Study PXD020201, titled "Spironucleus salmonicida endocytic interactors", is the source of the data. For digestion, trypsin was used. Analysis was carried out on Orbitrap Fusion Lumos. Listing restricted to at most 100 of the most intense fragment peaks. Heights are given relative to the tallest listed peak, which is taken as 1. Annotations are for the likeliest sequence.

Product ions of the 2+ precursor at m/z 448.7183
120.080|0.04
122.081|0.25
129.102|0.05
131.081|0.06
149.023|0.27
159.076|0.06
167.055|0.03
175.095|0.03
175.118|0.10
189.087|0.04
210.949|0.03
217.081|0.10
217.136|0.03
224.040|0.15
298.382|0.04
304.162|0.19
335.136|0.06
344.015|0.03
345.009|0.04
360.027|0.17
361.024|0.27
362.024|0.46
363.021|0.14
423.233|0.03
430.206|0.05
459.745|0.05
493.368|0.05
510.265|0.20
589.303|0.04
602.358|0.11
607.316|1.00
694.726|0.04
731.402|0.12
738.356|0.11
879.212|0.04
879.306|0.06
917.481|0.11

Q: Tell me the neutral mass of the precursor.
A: With 1.00728 as the proton mass, (m/z − 1.00728) × 2 = 895.422 Da.

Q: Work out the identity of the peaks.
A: imm(F) = 120.08; a2 = 131.08; b2 = 159.08; y1 = 175.12; y5^2 = 304.16; y3 = 423.23; y4 = 510.27; y5-18 = 589.30; y5 = 607.32; y6 = 738.36

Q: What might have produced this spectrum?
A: SAMPSTFR
Est. probability: 0.99

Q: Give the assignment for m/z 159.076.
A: m/z 159.076 is due to b2, that is, the first 2 residues (SA), charge 1+.

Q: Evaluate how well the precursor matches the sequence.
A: -0.2 ppm, based on a calculated m/z of 448.7184.

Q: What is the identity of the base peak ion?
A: What appears at m/z 607.316 is y5, namely the last 5 residues (PSTFR), charge 1+.

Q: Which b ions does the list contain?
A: b2.